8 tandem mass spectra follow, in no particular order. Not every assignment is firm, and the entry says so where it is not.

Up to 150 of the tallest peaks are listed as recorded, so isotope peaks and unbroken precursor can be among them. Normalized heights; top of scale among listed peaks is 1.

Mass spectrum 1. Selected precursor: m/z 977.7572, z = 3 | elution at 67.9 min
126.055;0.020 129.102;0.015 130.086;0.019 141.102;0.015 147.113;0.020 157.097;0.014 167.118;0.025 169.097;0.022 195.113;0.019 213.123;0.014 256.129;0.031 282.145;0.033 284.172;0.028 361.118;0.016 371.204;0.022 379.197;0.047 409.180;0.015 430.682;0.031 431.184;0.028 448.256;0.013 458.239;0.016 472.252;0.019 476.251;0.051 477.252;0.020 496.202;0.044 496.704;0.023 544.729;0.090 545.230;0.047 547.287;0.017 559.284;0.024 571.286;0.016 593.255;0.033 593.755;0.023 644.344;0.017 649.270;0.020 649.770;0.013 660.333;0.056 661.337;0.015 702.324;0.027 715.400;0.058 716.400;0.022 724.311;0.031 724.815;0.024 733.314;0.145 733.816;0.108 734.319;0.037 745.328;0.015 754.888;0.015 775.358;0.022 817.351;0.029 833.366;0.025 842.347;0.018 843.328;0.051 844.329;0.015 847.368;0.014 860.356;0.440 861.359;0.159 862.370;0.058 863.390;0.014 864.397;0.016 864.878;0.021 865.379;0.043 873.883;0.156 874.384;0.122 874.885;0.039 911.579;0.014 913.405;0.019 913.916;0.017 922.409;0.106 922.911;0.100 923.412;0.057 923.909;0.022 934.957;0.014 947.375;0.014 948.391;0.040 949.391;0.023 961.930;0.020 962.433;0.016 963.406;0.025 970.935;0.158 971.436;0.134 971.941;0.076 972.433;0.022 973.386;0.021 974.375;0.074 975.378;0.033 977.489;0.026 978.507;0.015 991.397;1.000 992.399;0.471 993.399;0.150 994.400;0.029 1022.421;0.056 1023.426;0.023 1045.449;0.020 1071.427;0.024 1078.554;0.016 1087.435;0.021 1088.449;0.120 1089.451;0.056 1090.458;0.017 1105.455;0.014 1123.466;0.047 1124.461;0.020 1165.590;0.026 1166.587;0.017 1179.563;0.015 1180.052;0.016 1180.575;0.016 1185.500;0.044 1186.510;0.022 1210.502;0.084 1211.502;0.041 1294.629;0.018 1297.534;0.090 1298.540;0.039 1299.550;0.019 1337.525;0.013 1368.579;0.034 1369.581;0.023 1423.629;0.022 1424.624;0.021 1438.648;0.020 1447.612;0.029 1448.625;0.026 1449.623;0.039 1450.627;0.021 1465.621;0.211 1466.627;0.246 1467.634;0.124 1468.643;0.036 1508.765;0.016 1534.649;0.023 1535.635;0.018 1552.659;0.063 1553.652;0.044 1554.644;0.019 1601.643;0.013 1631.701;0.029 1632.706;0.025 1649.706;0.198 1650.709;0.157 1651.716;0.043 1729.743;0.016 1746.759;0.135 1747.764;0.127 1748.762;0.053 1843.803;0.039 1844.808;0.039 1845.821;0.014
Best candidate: (carb)-DMADRLDMPPPPSPASSTC(cam)SDTSTSHK, good, 90%
Peak assignments:
y1-H2O	129.102
y1-NH3	130.086
internal PA-CO	141.102
y1	147.113
internal PP-CO	167.118
internal PA	169.097
internal PP	195.113
internal SPA	256.129
internal PPS	282.145
y2	284.172
b3	361.118
y3	371.204
internal PPPS	379.197
b7++	430.682
b7++ M+1	431.184
y4	472.252
internal PPPPS	476.251
internal PPPPS M+1	477.252
b8++	496.202
b8++ M+1	496.704
b9++	544.729
b9++ M+1	545.230
internal PPPSPA	547.287
y5	559.284
b10++	593.255
b10++ M+1	593.755
y12++	649.270
y12++ M+1	649.770
y6	660.333
y6 M+1	661.337
y14-H2O++	724.311
y14-H2O++ M+1	724.815
y14++	733.314
y14++ M+1	733.816
y14++ M+2	734.319
b6	745.328
y7	775.358
b7-H2O	842.347
b7-NH3	843.328
b7-NH3 M+1	844.329
b7	860.356
b7 M+1	861.359
b7 M+2	862.370
y17-H2O++	864.878
y17-H2O++ M+1	865.379
y17++	873.883
y17++ M+1	874.384
y17++ M+2	874.885
y18-H2O++	913.405
y18++	922.409
y18++ M+1	922.911
y18++ M+2	923.412
y18++ M+3	923.909
y19-H2O++	961.930
y19-H2O++ M+1	962.433
a8	963.406
y19++	970.935
y19++ M+1	971.436
y19++ M+2	971.941
b8-H2O	973.386
b8-NH3	974.375
b8-NH3 M+1	975.378
b8	991.397
b8 M+1	992.399
b8 M+2	993.399
b8 M+3	994.400
y9	1022.421
y9 M+1	1023.426
b9-NH3	1071.427
b9	1088.449
b9 M+1	1089.451
b9 M+2	1090.458
y10-H2O	1105.455
y10	1123.466
y10 M+1	1124.461
b10	1185.500
b10 M+1	1186.510
y11	1210.502
y11 M+1	1211.502
y12	1297.534
y12 M+1	1298.540
y12 M+2	1299.550
y13	1368.579
y13 M+1	1369.581
a13	1438.648
y14-H2O	1447.612
y14-H2O M+1	1448.625
b13-NH3	1449.623
b13-NH3 M+1	1450.627
y14	1465.621
b13	1466.627
b13 M+1	1467.634
b13 M+2	1468.643
y15-H2O	1534.649
y15	1552.659
y15 M+1	1553.652
y15 M+2	1554.644
y16-H2O	1631.701
y16-H2O M+1	1632.706
y16	1649.706
y16 M+1	1650.709
y16 M+2	1651.716
y17-NH3	1729.743
y17	1746.759
y17 M+1	1747.764
y17 M+2	1748.762
y18	1843.803
y18 M+1	1844.808
y18 M+2	1845.821

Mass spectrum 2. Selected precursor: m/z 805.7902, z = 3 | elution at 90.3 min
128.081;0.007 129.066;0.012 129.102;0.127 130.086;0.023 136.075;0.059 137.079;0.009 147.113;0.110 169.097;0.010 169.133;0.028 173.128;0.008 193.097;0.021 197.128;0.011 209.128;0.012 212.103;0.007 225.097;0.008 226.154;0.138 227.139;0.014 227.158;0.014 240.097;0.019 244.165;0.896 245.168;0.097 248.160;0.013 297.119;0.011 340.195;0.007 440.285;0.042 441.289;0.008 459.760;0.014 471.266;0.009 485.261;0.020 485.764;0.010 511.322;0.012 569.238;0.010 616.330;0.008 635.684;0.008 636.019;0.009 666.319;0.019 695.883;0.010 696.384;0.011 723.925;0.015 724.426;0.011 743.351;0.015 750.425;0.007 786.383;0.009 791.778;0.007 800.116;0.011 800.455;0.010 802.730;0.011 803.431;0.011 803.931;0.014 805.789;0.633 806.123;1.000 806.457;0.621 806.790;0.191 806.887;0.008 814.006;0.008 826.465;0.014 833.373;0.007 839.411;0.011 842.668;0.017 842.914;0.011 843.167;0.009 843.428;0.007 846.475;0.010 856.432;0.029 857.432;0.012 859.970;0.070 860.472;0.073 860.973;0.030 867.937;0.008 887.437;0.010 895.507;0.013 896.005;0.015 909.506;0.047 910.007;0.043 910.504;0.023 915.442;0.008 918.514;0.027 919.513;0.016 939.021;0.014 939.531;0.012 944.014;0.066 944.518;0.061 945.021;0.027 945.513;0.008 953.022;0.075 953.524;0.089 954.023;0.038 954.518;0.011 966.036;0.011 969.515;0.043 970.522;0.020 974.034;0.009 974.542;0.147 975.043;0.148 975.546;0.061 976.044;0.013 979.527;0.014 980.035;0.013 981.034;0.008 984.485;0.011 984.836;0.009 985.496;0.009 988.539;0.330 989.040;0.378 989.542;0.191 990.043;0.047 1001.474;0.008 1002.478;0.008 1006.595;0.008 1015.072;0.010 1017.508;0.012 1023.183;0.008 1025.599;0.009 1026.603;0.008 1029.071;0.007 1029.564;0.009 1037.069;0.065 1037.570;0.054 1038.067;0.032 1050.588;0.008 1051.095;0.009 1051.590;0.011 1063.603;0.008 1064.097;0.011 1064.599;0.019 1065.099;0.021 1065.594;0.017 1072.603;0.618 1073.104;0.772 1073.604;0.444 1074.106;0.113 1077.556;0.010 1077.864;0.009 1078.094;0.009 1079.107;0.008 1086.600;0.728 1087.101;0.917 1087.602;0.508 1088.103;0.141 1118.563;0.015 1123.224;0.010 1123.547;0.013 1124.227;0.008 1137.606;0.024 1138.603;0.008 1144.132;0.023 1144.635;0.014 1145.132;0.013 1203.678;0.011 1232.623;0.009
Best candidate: C(pyrocam)GSVTVRLIPAPRGTGIVSAPVPK, fair, 65%
Peak assignments:
y1-H2O	129.102
y1-NH3	130.086
y1	147.113
internal PA	169.097
internal PV-CO	169.133
internal PV	197.128
y2-H2O	226.154
y2-NH3	227.139
y2-H2O M+1	227.158
y2	244.165
y2 M+1	245.168
y4	440.285
y4 M+1	441.289
b9++	485.261
b9++ M+1	485.764
y5	511.322
b6-H2O	569.238
b13++	695.883
b13++ M+1	696.384
y15++	723.925
y15++ M+1	724.426
b7	743.351
b16++	803.431
b16++ M+1	803.931
p+++	805.789
p+++ M+1	806.123
p+++ M+2	806.457
p+++ M+3	806.790
b8-NH3	839.411
b8	856.432
b8 M+1	857.432
b17++	859.970
b17++ M+1	860.472
b17++ M+2	860.973
b18++	909.506
b18++ M+1	910.007
b18++ M+2	910.504
b19-H2O++	944.014
b19-H2O++ M+1	944.518
b19-H2O++ M+2	945.021
b19++	953.022
b19++ M+1	953.524
b19++ M+2	954.023
b19++ M+3	954.518
b9	969.515
b9 M+1	970.522
b20-H2O++	979.527
b20-H2O++ M+1	980.035
b20++	988.539
b20++ M+1	989.040
b20++ M+2	989.542
b20++ M+3	990.043
y20-NH3++	1006.595
y11	1025.599
y11 M+1	1026.603
b21++	1037.069
b21++ M+1	1037.570
b21++ M+2	1038.067
b22-NH3++	1078.094
b22++	1086.600
b22++ M+1	1087.101
b22++ M+2	1087.602
b22++ M+3	1088.103
b11	1137.606
b11 M+1	1138.603

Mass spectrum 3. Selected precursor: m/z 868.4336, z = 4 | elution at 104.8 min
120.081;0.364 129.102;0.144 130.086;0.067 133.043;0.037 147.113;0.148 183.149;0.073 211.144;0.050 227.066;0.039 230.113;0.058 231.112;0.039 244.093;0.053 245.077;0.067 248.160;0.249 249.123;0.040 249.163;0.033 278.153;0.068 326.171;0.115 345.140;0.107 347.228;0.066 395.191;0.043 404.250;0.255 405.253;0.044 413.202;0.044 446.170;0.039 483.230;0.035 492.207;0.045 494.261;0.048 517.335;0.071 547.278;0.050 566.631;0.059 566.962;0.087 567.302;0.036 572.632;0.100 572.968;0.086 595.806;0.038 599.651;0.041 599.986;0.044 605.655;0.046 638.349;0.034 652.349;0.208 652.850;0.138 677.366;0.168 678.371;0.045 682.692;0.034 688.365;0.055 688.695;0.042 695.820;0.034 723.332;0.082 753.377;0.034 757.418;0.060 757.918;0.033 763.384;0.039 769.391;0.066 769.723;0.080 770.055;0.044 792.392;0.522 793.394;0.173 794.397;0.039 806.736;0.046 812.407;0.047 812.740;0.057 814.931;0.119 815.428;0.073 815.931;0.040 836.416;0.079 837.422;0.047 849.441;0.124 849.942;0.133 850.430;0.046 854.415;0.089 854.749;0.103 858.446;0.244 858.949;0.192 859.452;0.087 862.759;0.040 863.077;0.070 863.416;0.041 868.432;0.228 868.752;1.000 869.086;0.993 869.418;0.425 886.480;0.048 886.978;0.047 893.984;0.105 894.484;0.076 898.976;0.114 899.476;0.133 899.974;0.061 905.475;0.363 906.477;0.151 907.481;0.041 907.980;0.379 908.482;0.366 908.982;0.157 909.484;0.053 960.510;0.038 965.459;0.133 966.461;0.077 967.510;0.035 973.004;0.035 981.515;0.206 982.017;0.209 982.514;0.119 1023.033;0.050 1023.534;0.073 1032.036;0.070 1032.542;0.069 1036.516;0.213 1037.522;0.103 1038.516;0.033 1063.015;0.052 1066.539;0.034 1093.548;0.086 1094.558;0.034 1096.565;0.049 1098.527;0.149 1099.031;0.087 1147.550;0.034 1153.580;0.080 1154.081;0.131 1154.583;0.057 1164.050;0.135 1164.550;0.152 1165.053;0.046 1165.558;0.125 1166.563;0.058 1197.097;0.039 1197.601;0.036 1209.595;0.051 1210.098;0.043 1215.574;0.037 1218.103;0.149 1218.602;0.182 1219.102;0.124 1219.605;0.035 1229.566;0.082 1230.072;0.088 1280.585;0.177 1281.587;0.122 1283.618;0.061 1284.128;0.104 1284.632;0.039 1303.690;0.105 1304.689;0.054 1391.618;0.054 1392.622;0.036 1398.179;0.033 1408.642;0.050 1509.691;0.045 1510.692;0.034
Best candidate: (carb)-WAREHLEKPIPIDSVFTQDEMIDC(cam)IGVTK, tentative, 50%
Peak assignments:
Imm-F	120.081
y1-H2O	129.102
y1-NH3	130.086
Imm-C(cam)	133.043
y1	147.113
internal PI-CO	183.149
internal PI	211.144
internal DE-H2O	227.066
internal TQ	230.113
internal FT-H2O	231.112
internal QD	244.093
internal DE	245.077
y2	248.160
internal FT	249.123
y2 M+1	249.163
internal PID	326.171
internal TQD	345.140
y3	347.228
y4	404.250
y4 M+1	405.253
internal PIDS	413.202
internal DC(cam)IG	446.170
b7++	483.230
internal FTQD	492.207
y5	517.335
b8++	547.278
b14+++	572.632
b14+++ M+1	572.968
b9++	595.806
b15+++	605.655
b10++	652.349
b10++ M+1	652.850
y6	677.366
y6 M+1	678.371
b17+++	688.365
b17+++ M+1	688.695
y12-H2O++	695.820
b5	723.332
b12++	757.418
b12++ M+1	757.918
b19+++	769.391
b19+++ M+1	769.723
b19+++ M+2	770.055
y7	792.392
y7 M+1	793.394
y7 M+2	794.397
b20+++	812.407
b20+++ M+1	812.740
b13++	814.931
b13++ M+1	815.428
b13++ M+2	815.931
b6	836.416
b6 M+1	837.422
b14-H2O++	849.441
b14-H2O++ M+1	849.942
b14++	858.446
b14++ M+1	858.949
b14++ M+2	859.452
p++++	868.432
b15-H2O++	898.976
b15-H2O++ M+1	899.476
b15-H2O++ M+2	899.974
y8	905.475
y8 M+1	906.477
y8 M+2	907.481
b15++	907.980
b15++ M+1	908.482
b15++ M+2	908.982
b15++ M+3	909.484
b7	965.459
b7 M+1	966.461
b16-NH3++	973.004
b16++	981.515
b16++ M+1	982.017
b16++ M+2	982.514
b17-H2O++	1023.033
b17-NH3++	1023.534
b17++	1032.036
b17++ M+1	1032.542
y9	1036.516
y9 M+1	1037.522
b8	1093.548
b8 M+1	1094.558
y10-H2O	1147.550
b19++	1153.580
b19++ M+1	1154.081
b19++ M+2	1154.583
b20-NH3++	1209.595
b20-NH3++ M+1	1210.098
b20++	1218.103
b20++ M+1	1218.602
b20++ M+2	1219.102
b20++ M+3	1219.605
y11	1280.585
y11 M+1	1281.587
b21++	1283.618
b21++ M+1	1284.128
b21++ M+2	1284.632
b10	1303.690
b10 M+1	1304.689
y12-NH3	1391.618
y12-NH3 M+1	1392.622
y12	1408.642
y13	1509.691
y13 M+1	1510.692

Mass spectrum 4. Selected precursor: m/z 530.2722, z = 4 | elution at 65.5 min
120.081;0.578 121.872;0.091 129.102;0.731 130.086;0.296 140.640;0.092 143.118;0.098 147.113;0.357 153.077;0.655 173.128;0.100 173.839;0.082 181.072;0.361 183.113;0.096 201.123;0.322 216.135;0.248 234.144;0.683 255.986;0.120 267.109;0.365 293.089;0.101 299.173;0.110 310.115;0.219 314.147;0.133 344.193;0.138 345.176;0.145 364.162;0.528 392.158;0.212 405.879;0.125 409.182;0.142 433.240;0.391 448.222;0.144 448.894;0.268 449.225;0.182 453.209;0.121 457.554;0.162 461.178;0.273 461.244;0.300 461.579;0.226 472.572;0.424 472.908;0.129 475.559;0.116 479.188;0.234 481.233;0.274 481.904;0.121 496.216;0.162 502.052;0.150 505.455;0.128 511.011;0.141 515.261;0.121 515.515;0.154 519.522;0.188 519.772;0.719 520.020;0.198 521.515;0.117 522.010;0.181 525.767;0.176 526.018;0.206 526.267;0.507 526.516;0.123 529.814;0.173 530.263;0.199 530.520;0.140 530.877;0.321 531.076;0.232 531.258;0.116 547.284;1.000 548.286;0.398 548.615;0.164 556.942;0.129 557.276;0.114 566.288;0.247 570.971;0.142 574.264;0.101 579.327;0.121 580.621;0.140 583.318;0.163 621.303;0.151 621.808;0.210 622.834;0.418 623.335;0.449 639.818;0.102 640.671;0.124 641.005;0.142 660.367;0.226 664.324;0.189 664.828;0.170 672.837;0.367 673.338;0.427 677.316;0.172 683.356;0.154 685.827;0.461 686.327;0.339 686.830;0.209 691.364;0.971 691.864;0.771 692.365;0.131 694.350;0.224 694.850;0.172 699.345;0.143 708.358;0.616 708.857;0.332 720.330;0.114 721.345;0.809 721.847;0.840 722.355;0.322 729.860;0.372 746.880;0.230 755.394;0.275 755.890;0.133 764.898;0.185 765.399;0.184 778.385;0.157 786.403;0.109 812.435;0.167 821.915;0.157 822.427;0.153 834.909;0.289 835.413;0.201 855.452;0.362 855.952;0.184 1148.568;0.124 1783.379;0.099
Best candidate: (carb)-HEVSLQHLRDEALNAQSK, good, 90%
Peak assignments:
y1-H2O	129.102
y1-NH3	130.086
y1	147.113
a1	153.077
internal SL-CO	173.128
b1	181.072
internal SL-H2O	183.113
internal SL	201.123
y2-H2O	216.135
y2	234.144
internal ALN	299.173
b2	310.115
internal NAQ	314.147
y3-H2O	344.193
y3-NH3	345.176
b3	409.182
y4	433.240
y12+++	461.244
y12+++ M+1	461.579
b4	496.216
p-H2O++++	525.767
p-NH3++++	526.018
p-NH3++++ M+1	526.267
p-NH3++++ M+2	526.516
y5	547.284
y5 M+1	548.286
y10++	566.288
b10-NH3++	621.303
b10-NH3++ M+1	621.808
y11++	622.834
y11++ M+1	623.335
y6	660.367
b11-NH3++	685.827
b11-NH3++ M+1	686.327
b11-NH3++ M+2	686.830
y12++	691.364
y12++ M+1	691.864
y12++ M+2	692.365
b6-NH3	720.330
b12-NH3++	721.345
b12-NH3++ M+1	721.847
b12-NH3++ M+2	722.355
b12++	729.860
y13-NH3++	746.880
y13++	755.394
y13++ M+1	755.890
b13++	786.403
b14-NH3++	834.909
b14-NH3++ M+1	835.413
y15++	855.452
y15++ M+1	855.952

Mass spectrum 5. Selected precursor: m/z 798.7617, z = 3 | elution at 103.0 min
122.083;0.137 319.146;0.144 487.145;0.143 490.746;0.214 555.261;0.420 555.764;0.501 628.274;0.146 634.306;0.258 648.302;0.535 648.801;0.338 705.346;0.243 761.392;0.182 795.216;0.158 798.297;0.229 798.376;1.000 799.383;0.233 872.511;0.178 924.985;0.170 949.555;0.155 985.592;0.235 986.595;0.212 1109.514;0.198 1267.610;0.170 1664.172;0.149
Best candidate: TSC(cam)RHGAPIEWIIESSPVILK at M+1, good, 90%
Peak assignments:
b9++	490.746
b10++	555.261
b10++ M+1	555.764
b11++	648.302
b11++ M+1	648.801
b13++	761.392
y8	872.511
y9	985.592
y9 M+1	986.595
b10	1109.514

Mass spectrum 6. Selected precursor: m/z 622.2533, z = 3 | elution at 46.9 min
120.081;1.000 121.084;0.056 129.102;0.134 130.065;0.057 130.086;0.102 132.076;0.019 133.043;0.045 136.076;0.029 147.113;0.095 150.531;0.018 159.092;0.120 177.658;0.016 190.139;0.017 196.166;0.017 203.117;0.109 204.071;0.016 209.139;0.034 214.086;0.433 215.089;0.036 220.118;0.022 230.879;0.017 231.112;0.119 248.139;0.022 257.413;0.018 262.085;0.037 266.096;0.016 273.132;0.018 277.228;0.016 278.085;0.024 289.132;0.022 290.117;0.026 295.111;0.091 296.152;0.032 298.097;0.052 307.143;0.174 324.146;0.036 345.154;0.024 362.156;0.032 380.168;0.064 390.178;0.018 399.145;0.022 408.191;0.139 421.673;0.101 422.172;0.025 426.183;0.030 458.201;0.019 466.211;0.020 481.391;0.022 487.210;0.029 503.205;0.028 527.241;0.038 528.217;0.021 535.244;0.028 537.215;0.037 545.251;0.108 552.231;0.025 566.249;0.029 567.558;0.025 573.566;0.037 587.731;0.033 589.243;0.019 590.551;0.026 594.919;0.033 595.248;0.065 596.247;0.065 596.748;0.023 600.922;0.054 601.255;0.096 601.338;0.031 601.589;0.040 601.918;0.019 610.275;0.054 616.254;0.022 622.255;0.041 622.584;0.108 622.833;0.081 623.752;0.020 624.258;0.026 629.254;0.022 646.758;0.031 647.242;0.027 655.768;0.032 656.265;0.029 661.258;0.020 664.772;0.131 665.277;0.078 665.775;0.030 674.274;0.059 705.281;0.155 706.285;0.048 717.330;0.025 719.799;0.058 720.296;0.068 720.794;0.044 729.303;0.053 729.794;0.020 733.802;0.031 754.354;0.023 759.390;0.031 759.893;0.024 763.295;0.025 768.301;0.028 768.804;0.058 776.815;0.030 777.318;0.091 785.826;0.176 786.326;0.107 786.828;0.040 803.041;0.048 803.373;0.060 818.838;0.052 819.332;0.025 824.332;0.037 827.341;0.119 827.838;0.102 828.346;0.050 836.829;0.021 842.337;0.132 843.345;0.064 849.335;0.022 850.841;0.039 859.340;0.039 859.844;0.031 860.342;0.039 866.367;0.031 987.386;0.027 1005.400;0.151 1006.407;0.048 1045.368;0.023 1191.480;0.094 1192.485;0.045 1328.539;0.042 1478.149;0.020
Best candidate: FM(ox)NQHWYHC(cam)HTC(cam)K, firm, 99%
Peak assignments:
Imm-F	120.081
Imm-F M+1	121.084
y1-H2O	129.102
y1-NH3	130.086
Imm-C(cam)	133.043
Imm-Y	136.076
y1	147.113
Imm-W	159.092
b2-CH4SO	231.112
internal M(ox)N	262.085
y4++	273.132
y2-H2O	289.132
y2-NH3	290.117
b2	295.111
internal HW-CO	296.152
internal HC(cam)	298.097
y2	307.143
internal HW	324.146
b3-CH4SO	345.154
internal NQH	380.168
y3-H2O	390.178
internal C(cam)HT	399.145
y3	408.191
y6++	421.673
y6++ M+1	422.172
internal HWY	487.210
y7++	503.205
y4-H2O	527.241
y4-NH3	528.217
b4	537.215
y4	545.251
internal NQHW	566.249
y8-NH3++	587.731
p-CH4SO+++	600.922
p-CH4SO+++ M+1	601.255
p-CH4SO+++ M+2	601.589
p-CH4SO+++ M+3	601.918
b5-CH4SO	610.275
p-H2O+++	616.254
p+++	622.255
internal WYHC(cam)	647.242
y9-H2O++	655.768
y9-H2O++ M+1	656.265
y9++	664.772
y9++ M+1	665.277
y9++ M+2	665.775
b5	674.274
y5	705.281
y5 M+1	706.285
y10-H2O++	719.799
y10-NH3++	720.296
y10-NH3++ M+1	720.794
y11-H2O++	776.815
y11-NH3++	777.318
y11++	785.826
y11++ M+1	786.326
y11++ M+2	786.828
y6-H2O	824.332
y12-CH4SO++	827.341
y12-CH4SO++ M+1	827.838
y12-CH4SO++ M+2	828.346
y6	842.337
y6 M+1	843.345
y12-NH3++	850.841
y12++	859.340
y12++ M+1	859.844
b6	860.342
y7-H2O	987.386
y7	1005.400
y7 M+1	1006.407
y8	1191.480
y8 M+1	1192.485
y9	1328.539

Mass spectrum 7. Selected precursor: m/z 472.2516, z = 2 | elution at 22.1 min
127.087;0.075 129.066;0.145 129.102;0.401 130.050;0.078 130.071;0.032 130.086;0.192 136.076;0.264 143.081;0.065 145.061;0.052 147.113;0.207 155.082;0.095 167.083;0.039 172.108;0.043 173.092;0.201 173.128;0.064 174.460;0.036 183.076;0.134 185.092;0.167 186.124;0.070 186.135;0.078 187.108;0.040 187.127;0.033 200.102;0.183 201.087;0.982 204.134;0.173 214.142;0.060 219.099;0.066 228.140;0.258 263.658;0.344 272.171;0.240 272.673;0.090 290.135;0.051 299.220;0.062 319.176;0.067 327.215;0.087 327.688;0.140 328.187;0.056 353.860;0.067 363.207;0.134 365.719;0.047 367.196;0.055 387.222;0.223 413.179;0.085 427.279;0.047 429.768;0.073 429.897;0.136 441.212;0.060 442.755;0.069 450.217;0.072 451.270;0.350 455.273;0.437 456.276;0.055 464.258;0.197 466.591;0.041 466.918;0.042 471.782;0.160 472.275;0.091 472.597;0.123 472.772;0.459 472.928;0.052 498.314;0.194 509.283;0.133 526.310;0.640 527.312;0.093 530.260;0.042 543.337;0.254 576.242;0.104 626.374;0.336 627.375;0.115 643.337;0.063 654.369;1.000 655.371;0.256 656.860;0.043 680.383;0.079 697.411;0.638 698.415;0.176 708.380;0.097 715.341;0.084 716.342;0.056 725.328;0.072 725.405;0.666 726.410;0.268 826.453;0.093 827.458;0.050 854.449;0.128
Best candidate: (cam)-RLQAQAEA, fair, 70%
Peak assignments:
internal QA-CO	172.108
a1	186.135
internal QA	200.102
y2-H2O	201.087
y2	219.099
b4++	263.658
y3	290.135
a2	299.220
b5-NH3++	319.176
b2	327.215
b5++	327.688
b5++ M+1	328.187
b6++	363.207
a3	427.279
b3	455.273
b3 M+1	456.276
a4	498.314
b4-NH3	509.283
b4	526.310
b4 M+1	527.312
a5	626.374
a5 M+1	627.375
b5	654.369
b5 M+1	655.371
a6	697.411
a6 M+1	698.415
b6-NH3	708.380
b6	725.405
b6 M+1	726.410
a7	826.453
a7 M+1	827.458
b7	854.449

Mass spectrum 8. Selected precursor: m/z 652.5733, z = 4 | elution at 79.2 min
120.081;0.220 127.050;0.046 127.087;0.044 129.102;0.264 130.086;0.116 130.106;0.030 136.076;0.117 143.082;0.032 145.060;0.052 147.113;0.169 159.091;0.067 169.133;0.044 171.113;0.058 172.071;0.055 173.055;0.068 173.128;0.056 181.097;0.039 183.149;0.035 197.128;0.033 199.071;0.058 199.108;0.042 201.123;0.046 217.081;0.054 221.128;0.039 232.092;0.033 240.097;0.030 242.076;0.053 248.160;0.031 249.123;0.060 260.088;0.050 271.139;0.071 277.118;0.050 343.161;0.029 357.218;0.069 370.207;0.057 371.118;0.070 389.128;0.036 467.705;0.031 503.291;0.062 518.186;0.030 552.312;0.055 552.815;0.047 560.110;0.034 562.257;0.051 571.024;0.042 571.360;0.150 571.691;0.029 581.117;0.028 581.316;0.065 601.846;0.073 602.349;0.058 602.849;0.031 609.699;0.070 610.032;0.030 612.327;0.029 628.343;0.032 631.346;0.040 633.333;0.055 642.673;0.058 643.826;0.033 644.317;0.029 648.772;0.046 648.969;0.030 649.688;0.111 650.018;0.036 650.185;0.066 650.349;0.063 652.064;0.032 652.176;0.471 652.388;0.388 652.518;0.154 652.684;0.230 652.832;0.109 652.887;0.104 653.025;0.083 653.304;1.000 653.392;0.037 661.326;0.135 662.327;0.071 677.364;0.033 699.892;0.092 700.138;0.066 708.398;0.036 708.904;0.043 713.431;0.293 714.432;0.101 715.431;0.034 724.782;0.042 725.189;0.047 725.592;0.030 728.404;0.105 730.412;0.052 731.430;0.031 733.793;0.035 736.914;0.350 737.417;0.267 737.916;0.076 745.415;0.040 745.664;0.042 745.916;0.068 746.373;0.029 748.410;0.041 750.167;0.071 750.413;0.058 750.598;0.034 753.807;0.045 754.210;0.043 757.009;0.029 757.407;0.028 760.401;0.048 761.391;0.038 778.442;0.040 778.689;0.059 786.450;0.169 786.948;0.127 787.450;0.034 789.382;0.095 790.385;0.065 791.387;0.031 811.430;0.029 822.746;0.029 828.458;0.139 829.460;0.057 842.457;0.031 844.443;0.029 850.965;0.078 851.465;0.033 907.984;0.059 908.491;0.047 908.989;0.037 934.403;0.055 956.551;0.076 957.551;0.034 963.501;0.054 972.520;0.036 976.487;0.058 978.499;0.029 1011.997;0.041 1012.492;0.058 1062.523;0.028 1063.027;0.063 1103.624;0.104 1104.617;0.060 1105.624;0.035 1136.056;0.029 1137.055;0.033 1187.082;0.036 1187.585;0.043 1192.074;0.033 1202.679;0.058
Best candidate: N(deam)GSEFEQNEVGNVVFKDPIAREK, firm, 98%
Peak assignments:
Imm-F	120.081
y1-H2O	129.102
y1-NH3	130.086
y1-H2O M+1	130.106
a2	145.060
y1	147.113
internal GN	172.071
b2	173.055
internal SE-H2O	199.071
internal SE	217.081
a3	232.092
b3-H2O	242.076
internal EF-CO	249.123
b3	260.088
internal VGN	271.139
internal EF	277.118
internal NEV	343.161
y6++	357.218
internal VGNV	370.207
b4-H2O	371.118
b4	389.128
y4	503.291
b5-H2O	518.186
y9++	552.312
y9++ M+1	552.815
y10++	601.846
y10++ M+1	602.349
y10++ M+2	602.849
y12-NH3++	699.892
y12++	708.398
y12++ M+1	708.904
y6	713.431
y6 M+1	714.432
y6 M+2	715.431
y13-NH3++	728.404
y13++	736.914
y13++ M+1	737.417
y13++ M+2	737.916
y14++	786.450
y14++ M+1	786.948
y14++ M+2	787.450
y7-NH3	811.430
y7	828.458
y7 M+1	829.460
y15-NH3++	842.457
y15++	850.965
y15++ M+1	851.465
y16++	907.984
y16++ M+1	908.491
y16++ M+2	908.989
y8	956.551
y8 M+1	957.551
y17-NH3++	963.501
y9	1103.624
y10	1202.679

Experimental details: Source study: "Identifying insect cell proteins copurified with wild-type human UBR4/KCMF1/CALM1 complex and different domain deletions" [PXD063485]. Organism: Trichoplusia ni. Complexes overexpressed in High Five cells, purified by HisTrap and size-exclusion chromatography; in-solution urea denaturation, DTT/IAA, digestion with trypsin, LysC or AspN (semi-specific N-terminal search); Orbitrap Exploris 480. Recorded for this sample: strain: High Five cells; material: purified recombinant human UBR4/KCMF1/CALM1 complex with copurified insect proteins; extract: HisTrap affinity and size-exclusion purification. Cleaved with trypsin. Note that the data were acquired on Orbitrap Exploris 480 with HCD fragmentation.